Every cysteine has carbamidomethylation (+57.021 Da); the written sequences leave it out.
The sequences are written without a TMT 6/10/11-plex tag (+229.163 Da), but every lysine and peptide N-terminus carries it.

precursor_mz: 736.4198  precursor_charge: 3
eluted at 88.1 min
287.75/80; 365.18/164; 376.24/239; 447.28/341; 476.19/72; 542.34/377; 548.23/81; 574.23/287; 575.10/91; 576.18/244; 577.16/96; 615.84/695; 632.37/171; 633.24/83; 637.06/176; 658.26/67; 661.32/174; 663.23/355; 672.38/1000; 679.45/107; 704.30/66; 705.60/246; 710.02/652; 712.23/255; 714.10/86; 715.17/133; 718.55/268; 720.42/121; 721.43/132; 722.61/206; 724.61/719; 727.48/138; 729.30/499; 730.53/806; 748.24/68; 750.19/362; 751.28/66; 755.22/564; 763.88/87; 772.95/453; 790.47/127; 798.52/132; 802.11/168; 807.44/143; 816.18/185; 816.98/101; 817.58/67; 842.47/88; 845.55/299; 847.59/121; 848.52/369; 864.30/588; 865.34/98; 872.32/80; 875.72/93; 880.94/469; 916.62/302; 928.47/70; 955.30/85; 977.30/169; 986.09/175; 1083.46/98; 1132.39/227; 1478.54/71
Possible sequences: {"RVEDLLQFINSSEAK": "99%"}
PTMs: only the fixed ones
Molecular formula: C92[13C]8H165N23[15N]2O30
Mass error: +0.6 ppm
Cleavages seen: 11 of 14
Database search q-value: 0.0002
Taxon: Mus musculus
Observed mass: 2206.238 Da
Order taken from the database: R1-D4
Fragment ions: 365.18 b4++; 376.24 y1+; 447.28 y2+; 542.34 b7++; 576.18 y3+; 577.16 y3+ 13C; 615.84 b8++; 663.23 y4+; 672.38 b9++; 712.23 b4-NH3+; 720.42 b10-H2O++; 729.30 b4+ or b10++; 730.53 precursor-H2O+++; 750.19 y5+; 751.28 y5+ 13C; 763.88 b11-H2O++; 772.95 b11++; 807.44 b12-H2O++; 816.18 b12++; 842.47 b5+; 864.30 y6+; 865.34 y6+ 13C; 872.32 b13-NH3++ or b13-H2O++; 880.94 b13++; 916.62 b14++; 955.30 b6+; 977.30 y7+; 1083.46 b7+; 1478.54 y11+

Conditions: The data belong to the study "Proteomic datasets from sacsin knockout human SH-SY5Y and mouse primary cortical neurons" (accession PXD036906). The sample originates from Mus musculus. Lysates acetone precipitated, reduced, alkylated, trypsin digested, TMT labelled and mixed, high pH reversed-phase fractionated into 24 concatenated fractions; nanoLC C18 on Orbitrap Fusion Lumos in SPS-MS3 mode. The proteins were cleaved with trypsin. Method used for fragmentation: CID. Fragment tolerance: 0.5 m/z.